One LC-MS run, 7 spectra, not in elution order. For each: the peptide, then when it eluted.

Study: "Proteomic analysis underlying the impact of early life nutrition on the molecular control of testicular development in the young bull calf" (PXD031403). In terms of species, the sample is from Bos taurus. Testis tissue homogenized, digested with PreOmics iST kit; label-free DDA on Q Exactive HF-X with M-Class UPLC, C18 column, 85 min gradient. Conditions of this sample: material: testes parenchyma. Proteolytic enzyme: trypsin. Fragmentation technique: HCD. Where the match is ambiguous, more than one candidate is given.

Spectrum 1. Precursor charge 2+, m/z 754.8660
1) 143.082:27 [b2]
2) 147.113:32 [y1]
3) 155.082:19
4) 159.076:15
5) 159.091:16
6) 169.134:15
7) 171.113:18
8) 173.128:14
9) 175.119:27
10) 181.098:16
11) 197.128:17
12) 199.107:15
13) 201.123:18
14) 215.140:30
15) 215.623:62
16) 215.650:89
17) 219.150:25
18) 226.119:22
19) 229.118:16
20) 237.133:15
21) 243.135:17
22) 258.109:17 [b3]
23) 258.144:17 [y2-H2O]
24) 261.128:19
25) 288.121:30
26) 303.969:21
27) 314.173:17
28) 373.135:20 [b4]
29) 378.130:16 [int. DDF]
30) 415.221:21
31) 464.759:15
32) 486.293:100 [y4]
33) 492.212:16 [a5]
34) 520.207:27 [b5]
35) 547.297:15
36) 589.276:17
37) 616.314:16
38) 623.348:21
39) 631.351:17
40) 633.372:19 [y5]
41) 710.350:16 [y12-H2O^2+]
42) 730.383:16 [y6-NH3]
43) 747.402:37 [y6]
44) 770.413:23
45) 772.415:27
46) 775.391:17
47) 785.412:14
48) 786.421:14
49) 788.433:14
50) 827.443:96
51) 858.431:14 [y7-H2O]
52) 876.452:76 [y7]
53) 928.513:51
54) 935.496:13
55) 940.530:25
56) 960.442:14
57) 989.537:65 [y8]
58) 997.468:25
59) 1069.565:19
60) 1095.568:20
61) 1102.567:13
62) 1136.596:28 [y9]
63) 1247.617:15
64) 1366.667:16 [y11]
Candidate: AADDFLENFPLEK
Confidence in the match: 0.99
Alternative assignments: none
Elution time: 93.1 minutes

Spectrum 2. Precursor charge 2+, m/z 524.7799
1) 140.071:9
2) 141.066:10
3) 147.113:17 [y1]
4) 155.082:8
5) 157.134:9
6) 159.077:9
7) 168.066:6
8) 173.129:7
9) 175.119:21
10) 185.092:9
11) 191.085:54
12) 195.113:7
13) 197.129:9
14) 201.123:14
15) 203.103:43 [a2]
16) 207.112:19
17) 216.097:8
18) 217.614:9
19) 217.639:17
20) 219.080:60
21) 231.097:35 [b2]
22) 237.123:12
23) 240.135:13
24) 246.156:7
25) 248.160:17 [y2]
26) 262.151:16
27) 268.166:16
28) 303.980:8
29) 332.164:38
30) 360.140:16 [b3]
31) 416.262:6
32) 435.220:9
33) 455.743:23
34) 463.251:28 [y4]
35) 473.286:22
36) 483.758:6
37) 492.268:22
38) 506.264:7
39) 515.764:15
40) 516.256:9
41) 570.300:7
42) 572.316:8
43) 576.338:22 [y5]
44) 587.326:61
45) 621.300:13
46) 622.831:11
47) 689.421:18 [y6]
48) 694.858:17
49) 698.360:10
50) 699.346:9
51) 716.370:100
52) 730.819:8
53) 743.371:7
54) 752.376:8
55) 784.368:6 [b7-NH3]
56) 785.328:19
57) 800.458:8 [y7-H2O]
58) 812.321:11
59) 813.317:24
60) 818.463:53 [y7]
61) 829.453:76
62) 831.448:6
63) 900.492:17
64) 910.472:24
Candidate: TEELISQTK
Confidence in the match: 0.99
Alternative assignments: none
Probable co-eluting peptide: M[Oxidation]ALENGGLAR (2+, m/z 524.27): 175.119 is y1, 219.080 is b2, 246.156 is y2, 332.164 is b3, 416.262 is y4, 473.286 is y5, 587.326 is y6, 716.370 is y7, 829.453 is y8, 900.492 is y9
Elution time: 29.0 minutes

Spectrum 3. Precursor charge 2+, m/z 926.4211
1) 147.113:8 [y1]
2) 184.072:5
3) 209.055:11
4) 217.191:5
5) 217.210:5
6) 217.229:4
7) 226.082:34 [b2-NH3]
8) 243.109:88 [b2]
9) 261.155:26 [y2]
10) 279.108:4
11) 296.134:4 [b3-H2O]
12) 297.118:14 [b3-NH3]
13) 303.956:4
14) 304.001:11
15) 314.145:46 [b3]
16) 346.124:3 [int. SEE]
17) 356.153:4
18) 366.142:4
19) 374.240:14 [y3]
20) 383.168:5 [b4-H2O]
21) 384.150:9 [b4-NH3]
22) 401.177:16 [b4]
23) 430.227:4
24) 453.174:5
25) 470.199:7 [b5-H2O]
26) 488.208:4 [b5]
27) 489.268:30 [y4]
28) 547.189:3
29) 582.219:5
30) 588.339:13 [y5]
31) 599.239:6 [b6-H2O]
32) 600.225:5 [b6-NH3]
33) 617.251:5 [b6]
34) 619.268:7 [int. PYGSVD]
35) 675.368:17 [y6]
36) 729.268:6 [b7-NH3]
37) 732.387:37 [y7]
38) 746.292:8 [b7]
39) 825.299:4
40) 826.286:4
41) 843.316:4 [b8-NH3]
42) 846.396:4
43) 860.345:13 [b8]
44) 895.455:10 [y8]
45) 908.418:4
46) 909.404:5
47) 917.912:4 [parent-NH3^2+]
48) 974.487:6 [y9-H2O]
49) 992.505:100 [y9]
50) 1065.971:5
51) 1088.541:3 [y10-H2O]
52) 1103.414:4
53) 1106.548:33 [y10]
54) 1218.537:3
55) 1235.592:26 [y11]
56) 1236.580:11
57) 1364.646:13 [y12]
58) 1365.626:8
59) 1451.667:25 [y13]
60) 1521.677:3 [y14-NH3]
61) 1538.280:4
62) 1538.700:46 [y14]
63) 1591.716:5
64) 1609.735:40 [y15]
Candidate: NQASSEENPYGSVDLNK
Confidence in the match: 0.99
Alternative assignments: none
Elution time: 42.8 minutes

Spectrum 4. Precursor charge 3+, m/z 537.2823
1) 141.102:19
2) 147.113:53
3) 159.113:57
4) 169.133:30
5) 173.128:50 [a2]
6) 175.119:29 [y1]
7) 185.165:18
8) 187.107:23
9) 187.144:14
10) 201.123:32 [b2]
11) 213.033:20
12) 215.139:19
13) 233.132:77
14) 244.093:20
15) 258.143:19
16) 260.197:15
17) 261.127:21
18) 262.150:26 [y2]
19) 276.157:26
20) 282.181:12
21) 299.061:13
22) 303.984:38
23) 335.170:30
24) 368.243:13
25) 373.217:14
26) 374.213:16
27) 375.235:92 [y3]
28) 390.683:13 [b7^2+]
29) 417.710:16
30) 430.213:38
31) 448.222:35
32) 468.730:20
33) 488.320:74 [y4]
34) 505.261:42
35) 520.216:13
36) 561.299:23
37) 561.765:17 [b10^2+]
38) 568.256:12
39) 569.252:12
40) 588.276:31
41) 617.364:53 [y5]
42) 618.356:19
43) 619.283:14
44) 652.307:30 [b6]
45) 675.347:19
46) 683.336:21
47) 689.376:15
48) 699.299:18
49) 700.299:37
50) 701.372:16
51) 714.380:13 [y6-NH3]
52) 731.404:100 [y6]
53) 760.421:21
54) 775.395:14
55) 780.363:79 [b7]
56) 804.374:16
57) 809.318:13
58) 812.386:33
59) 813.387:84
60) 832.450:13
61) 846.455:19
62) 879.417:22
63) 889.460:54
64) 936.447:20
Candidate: SLQHGEQVNEILSR
Confidence in the match: 0.99
Alternative assignments: none
Elution time: 47.0 minutes

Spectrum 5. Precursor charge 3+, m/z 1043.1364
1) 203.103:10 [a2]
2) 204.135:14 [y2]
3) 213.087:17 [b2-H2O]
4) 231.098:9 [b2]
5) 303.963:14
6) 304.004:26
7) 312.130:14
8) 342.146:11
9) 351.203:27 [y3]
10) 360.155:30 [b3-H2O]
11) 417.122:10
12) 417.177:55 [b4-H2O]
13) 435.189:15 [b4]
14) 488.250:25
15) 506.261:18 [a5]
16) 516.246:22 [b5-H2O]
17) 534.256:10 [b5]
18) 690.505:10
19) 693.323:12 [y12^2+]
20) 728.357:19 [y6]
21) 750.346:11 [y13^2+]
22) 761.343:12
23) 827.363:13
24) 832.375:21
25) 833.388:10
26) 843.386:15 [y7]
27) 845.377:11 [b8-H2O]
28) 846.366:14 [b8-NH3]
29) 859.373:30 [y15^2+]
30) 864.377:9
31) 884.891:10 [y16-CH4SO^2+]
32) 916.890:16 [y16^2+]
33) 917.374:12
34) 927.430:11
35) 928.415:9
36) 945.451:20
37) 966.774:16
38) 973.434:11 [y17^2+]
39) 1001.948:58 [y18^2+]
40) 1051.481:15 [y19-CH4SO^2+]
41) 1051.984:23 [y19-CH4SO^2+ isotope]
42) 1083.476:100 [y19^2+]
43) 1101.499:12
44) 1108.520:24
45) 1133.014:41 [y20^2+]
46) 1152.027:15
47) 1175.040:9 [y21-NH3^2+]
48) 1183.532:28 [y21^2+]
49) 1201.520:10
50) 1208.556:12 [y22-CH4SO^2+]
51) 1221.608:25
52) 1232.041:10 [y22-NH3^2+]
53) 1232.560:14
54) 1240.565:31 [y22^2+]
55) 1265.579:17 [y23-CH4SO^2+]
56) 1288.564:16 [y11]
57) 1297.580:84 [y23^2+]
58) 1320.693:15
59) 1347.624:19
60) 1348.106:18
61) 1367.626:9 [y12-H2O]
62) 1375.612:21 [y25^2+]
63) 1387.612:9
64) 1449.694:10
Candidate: ETFGVNNTVYGIDAM[Oxidation]NPSSRDDFTEFGK
Confidence in the match: 0.99
Alternative assignments: none
Elution time: 80.0 minutes

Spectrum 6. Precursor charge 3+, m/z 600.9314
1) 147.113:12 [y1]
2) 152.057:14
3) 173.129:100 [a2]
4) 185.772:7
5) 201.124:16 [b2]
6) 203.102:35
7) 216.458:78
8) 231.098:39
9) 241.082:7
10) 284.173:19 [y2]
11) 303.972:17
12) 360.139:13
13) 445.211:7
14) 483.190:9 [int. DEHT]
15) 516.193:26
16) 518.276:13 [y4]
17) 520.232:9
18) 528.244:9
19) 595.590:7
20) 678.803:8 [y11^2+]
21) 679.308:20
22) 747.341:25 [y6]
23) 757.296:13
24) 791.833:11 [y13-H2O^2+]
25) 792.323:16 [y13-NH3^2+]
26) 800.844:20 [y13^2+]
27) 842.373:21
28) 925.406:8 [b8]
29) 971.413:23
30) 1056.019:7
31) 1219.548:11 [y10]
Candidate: SLDEHTNQENDAYHK
Confidence in the match: 0.99
Alternative assignments: none
Elution time: 18.1 minutes

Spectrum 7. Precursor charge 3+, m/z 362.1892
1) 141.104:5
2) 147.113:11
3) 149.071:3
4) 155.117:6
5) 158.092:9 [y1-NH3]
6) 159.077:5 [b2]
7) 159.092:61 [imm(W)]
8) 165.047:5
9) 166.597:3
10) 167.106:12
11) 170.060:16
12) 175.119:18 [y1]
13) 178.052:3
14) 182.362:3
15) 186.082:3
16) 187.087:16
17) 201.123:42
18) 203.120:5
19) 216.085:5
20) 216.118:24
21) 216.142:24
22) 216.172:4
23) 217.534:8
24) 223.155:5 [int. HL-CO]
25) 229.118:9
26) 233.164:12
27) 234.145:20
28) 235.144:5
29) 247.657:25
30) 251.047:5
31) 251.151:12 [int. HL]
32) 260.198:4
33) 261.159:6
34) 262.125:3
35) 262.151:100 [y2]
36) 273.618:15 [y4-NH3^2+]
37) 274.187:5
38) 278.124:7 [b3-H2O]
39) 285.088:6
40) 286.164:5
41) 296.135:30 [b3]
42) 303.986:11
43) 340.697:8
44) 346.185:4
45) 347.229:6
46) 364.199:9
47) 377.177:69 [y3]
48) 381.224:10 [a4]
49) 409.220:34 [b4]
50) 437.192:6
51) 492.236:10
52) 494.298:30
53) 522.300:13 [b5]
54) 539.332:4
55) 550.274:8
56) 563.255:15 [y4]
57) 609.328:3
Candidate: GTHLLWDSR
Confidence in the match: 0.99
Alternative assignments: none
Elution time: 50.0 minutes